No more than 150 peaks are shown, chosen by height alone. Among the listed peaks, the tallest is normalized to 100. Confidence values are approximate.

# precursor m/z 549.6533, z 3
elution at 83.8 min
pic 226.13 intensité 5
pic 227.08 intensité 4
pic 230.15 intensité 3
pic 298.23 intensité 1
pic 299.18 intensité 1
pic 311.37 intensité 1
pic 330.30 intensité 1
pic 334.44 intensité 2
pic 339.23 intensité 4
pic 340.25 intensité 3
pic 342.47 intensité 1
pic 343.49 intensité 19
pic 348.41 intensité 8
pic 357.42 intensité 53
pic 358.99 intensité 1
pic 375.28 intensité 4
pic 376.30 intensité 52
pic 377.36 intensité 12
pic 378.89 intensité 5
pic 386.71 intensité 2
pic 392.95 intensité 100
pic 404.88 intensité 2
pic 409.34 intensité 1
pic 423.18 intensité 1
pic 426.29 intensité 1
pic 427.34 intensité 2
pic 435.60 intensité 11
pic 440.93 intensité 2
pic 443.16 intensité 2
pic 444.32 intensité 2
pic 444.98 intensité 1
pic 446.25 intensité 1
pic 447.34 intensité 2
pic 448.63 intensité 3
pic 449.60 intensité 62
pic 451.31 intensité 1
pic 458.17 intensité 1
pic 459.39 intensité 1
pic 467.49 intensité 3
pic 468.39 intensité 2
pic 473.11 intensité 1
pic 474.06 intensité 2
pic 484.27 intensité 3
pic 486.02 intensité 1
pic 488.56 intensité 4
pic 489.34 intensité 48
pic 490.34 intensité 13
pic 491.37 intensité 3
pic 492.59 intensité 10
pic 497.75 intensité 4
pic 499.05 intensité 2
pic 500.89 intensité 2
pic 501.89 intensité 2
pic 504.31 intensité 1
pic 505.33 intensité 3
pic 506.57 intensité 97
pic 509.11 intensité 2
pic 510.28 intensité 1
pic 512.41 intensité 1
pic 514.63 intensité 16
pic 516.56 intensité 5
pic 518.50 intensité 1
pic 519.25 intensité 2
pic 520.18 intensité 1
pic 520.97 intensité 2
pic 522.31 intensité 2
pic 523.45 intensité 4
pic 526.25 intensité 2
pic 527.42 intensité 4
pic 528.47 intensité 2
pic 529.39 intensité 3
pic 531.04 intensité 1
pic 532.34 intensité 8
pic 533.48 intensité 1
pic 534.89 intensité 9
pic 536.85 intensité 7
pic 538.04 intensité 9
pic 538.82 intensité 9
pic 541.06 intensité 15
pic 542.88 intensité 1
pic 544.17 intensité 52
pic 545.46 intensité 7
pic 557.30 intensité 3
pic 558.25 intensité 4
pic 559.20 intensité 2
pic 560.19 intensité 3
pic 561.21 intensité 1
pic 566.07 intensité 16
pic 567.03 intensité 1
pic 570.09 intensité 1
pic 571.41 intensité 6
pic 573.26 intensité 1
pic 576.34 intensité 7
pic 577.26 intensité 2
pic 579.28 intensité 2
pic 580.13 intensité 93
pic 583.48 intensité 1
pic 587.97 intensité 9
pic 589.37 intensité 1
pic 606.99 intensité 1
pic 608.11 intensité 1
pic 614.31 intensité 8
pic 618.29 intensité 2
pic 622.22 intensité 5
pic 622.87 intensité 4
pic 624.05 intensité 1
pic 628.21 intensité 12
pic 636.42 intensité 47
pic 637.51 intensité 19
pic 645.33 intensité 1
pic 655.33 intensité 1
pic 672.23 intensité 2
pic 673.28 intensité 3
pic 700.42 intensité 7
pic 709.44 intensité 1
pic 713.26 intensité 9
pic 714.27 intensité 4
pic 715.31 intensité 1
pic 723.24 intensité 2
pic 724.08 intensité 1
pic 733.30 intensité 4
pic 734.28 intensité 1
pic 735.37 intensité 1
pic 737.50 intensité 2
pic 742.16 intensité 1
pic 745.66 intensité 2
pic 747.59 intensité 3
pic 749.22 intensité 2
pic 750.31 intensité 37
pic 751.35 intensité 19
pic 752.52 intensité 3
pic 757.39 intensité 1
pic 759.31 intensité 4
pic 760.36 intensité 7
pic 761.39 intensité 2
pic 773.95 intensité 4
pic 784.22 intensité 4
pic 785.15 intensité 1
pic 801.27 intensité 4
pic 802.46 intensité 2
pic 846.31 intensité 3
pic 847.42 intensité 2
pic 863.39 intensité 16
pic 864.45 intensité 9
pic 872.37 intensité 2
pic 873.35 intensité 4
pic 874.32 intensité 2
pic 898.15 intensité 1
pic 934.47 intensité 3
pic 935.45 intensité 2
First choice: (tmt)-GAMSHALNFIK(tmt) (99%)
Modifications: a TMT 6/10/11-plex tag on the N-terminus and a TMT 6/10/11-plex tag on K11 | Elemental formula: C69[13C]8H125N17[15N]2O18S | Calculated monoisotopic mass: 1645.9380 Da | Precursor error: +0.1 ppm | Matched intensity: 58% | Cleavages seen: 6 of 10 | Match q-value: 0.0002 | Taxon: Homo sapiens | Measured neutral mass: 1645.938 Da
Fragment assignments: b5++ (357.42) | y1 (376.30) | y1 isotope (377.36) | b6++ (392.95) | b7++ (449.60) | y2 or b3 (489.34) | b8++ (506.57) | b4 (576.34) | b4 isotope (577.26) | y8++ or b9++ (580.13) | y3 (636.42) | y3 isotope (637.51) | b5 (713.26) | b5 isotope (714.27) | y4 (750.31) | y4 isotope (751.35) | y5 (863.39) | y5 isotope (864.45) | y6 (934.47) | y6 isotope (935.45)

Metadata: The sample is from Homo sapiens. Sample conditions: run type: fraction series; material: hiPSC-derived pancreatic endocrine cells and adult pancreatic islets (mixed in TMT pool); extract: basic pH reversed-phase peptide fraction. Digestion: trypsin. Fragmentation was carried out by CID, with Orbitrap Fusion as the instrument. Low-resolution MS/MS; allow 0.5 m/z on fragment masses.